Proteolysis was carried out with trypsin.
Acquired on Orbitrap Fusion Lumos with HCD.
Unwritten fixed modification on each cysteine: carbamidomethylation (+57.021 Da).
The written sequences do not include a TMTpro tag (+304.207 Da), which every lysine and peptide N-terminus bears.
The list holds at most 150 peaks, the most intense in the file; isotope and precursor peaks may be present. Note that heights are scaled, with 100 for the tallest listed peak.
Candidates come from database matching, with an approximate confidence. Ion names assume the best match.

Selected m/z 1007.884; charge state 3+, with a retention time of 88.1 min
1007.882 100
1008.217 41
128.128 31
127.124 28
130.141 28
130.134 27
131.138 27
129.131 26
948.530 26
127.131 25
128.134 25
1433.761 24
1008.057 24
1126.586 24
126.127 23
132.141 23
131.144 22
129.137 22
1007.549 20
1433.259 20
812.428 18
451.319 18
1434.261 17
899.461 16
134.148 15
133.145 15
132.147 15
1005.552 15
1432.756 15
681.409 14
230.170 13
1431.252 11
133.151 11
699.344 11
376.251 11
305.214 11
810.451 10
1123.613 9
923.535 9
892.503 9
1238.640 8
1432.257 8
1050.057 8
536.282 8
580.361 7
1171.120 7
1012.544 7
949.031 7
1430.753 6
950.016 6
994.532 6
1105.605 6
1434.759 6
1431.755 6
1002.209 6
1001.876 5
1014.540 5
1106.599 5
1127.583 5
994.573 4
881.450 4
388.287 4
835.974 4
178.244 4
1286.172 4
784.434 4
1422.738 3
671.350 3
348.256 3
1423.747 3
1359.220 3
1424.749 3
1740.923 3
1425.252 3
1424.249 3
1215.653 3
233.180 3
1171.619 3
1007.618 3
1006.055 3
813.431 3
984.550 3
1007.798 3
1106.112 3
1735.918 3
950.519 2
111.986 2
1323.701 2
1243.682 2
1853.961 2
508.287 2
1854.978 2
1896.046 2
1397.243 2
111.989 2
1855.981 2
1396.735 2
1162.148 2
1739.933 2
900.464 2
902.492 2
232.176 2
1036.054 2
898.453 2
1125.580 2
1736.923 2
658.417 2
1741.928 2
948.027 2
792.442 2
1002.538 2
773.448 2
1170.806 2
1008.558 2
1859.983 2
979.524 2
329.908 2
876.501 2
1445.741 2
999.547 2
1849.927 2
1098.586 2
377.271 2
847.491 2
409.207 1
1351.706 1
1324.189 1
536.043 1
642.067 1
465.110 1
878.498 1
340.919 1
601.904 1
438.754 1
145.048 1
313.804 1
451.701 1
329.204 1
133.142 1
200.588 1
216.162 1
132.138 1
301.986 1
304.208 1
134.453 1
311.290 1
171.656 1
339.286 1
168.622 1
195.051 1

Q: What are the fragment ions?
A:
| m/z | ion |
|---|---|
| 1007.882 | p^3 |
| 1008.217 | p^3 isotope |
| 128.128 | reporter ion |
| 127.124 | reporter ion |
| 130.141 | reporter ion |
| 130.134 | reporter ion |
| 131.138 | reporter ion |
| 129.131 | reporter ion |
| 948.530 | y11^2 |
| 127.131 | reporter ion |
| 128.134 | reporter ion |
| 1126.586 | b7 |
| 126.127 | reporter ion |
| 132.141 | reporter ion |
| 131.144 | reporter ion |
| 129.137 | reporter ion |
| 812.428 | b4 |
| 451.319 | y1 |
| 899.461 | b5 |
| 134.148 | reporter ion |
| 133.145 | reporter ion |
| 132.147 | reporter ion |
| 1005.552 | y12^2 |
| 681.409 | y3 |
| 133.151 | reporter ion |
| 699.344 | b3 |
| 376.251 | b1 |
| 305.214 | tag ion |
| 810.451 | y4 |
| 1123.613 | y7 |
| 923.535 | y5 |
| 892.503 | b10^2 |
| 1238.640 | y8 |
| 1050.057 | b13^2 |
| 536.282 | b2 |
| 580.361 | y2 |
| 1171.120 | b15^2 |
| 1012.544 | b6 |
| 949.031 | y11^2 isotope |
| 950.016 | b11^2 |
| 994.532 | b6-18 |
| 1105.605 | y14^2 |
| 1002.209 | p-18^3 isotope |
| 1001.876 | p-18^3 |
| 1014.540 | b12^2 |
| 1127.583 | b7 isotope |
| 994.573 | y6 |
| 881.450 | b5-18 |
| 835.974 | y9^2 |
| 1286.172 | b17^2 |
| 784.434 | a4 |
| 671.350 | a3 |
| 348.256 | a1 |
| 1171.619 | b15^2 isotope |
| 1006.055 | y12^2 isotope |
| 813.431 | b4 isotope |
| 984.550 | a6 |
| 1106.112 | y14^2 isotope |
| 950.519 | b11^2 isotope |
| 1323.701 | y17^2 |
| 1243.682 | y16^2 |
| 508.287 | a2 |
| 1896.046 | y11 |
| 1162.148 | y15^2 |
| 900.464 | b5 isotope |
| 902.492 | internal PQKDE |
| 658.417 | internal PQK |
| 792.442 | y4-18 |
| 1002.538 | p-18^3 2nd isotope |
| 773.448 | internal PQKD |
| 1008.558 | p^3 2nd isotope |
| 1098.586 | a7 |
| 1351.706 | b9 |
| 133.142 | reporter ion |
| 132.138 | reporter ion |

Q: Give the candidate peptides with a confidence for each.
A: ACYLSINPQKDEALETEK (confidence 0.99)

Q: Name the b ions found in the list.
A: b1, b2, b3, b4, b5, b6, b7, b9, b10, b11, b12, b13, b15 and b17.

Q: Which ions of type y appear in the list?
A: y1, y2, y3, y4, y5, y6, y7, y8, y9, y11, y12, y14, y15, y16 and y17.

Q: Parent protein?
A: Beta-centractin (ACTR1B, P42025), residues 221 to 238.

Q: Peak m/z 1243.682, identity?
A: The peak at m/z 1243.682 belongs to y16^2, i.e. the last 16 residues (YLSINPQKDEALETEK), charge 2+.